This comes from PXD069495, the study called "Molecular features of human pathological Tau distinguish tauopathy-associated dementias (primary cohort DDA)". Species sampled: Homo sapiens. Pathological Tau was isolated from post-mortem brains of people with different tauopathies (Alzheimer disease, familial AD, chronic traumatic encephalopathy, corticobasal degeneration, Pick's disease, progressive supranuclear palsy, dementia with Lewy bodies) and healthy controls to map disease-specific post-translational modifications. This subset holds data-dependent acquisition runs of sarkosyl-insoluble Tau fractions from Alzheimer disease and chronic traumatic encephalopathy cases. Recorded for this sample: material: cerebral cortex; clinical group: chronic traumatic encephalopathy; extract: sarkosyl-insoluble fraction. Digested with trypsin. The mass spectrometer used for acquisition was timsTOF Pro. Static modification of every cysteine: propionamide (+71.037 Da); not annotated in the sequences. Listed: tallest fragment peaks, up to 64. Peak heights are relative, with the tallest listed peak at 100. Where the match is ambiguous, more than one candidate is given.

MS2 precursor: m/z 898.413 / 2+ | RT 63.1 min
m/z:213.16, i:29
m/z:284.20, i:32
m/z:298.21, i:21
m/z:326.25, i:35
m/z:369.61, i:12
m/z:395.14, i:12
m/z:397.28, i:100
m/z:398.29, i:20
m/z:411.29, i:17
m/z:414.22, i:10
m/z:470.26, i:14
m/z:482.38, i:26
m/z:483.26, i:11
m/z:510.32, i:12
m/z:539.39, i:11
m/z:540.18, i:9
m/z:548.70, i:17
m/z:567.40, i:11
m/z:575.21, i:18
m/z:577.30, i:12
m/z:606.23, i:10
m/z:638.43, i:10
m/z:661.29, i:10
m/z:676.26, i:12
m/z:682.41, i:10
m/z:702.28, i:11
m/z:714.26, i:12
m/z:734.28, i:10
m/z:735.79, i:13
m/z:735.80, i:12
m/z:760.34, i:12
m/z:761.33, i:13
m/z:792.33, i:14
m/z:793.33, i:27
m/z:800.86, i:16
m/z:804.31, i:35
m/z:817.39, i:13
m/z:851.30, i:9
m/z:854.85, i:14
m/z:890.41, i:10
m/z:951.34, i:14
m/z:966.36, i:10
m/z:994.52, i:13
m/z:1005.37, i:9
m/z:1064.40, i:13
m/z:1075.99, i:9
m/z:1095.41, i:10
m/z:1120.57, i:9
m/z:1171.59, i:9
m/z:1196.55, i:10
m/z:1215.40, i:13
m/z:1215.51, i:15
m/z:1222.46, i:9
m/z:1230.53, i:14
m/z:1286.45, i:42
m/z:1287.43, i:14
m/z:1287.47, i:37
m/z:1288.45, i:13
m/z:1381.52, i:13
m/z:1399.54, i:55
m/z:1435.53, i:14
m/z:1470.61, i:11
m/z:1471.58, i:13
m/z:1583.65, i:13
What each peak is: y4 (575.21), y5 (676.26), y7 (804.31), y8 (951.34), y11 (1286.45), y12 (1399.54), y13 (1470.61), y13++ (735.79), y14 (1583.65), y14++ (792.33), b2 (213.16), b3 (326.25), b4 (397.28), b6 (567.40), b7 (682.41), b11 (1120.57), y9-H2O++ (548.70), y11-CH4SO (1222.46), y12-H2O (1381.52), a6 (539.39), int(ILA) (298.21), int(ILAL) (411.29)
Best candidate: VILALGDYM[Oxidation]GATCHAC (confidence 99%)
Calculated mass: 1794.8103 Da
Protein: Eukaryotic initiation factor 4A-II (EIF4A2, Q14240)
Residues: 120-135
Measured neutral mass: 1794.811 Da
Specificity: one end was not made by the enzyme
Order taken from the database: V1-I2, G10-A11, C13-C16